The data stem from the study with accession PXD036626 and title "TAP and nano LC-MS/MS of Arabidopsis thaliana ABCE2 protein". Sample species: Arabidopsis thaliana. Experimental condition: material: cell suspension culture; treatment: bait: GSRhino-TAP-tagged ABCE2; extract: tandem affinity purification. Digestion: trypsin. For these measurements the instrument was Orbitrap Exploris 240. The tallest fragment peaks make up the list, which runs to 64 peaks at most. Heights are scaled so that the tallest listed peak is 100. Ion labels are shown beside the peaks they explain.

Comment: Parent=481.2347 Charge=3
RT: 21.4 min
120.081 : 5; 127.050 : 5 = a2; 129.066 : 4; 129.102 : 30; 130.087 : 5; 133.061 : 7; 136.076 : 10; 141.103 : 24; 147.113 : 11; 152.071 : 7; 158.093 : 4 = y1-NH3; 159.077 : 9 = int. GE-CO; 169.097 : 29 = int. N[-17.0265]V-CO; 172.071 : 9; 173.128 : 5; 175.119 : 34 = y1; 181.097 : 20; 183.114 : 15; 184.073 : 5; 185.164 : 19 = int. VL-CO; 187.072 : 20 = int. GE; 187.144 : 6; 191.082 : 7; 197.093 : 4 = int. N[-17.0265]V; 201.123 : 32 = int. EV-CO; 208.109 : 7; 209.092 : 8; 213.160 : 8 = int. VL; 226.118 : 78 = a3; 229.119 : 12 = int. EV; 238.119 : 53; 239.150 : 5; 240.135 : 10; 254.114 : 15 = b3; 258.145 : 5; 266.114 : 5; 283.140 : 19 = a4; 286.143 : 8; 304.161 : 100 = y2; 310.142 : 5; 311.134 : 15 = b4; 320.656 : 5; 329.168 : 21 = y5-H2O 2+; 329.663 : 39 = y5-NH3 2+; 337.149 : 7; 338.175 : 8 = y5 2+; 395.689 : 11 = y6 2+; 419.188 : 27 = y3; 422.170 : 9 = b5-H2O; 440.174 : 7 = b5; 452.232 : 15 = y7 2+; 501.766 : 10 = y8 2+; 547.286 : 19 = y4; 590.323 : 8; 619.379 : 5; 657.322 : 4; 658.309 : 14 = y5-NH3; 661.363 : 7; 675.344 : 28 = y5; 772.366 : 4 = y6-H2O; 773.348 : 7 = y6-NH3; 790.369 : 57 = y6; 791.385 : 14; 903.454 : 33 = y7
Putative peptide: GN[-17.0265]VGEVLDQKDER
Chance of being right: 50%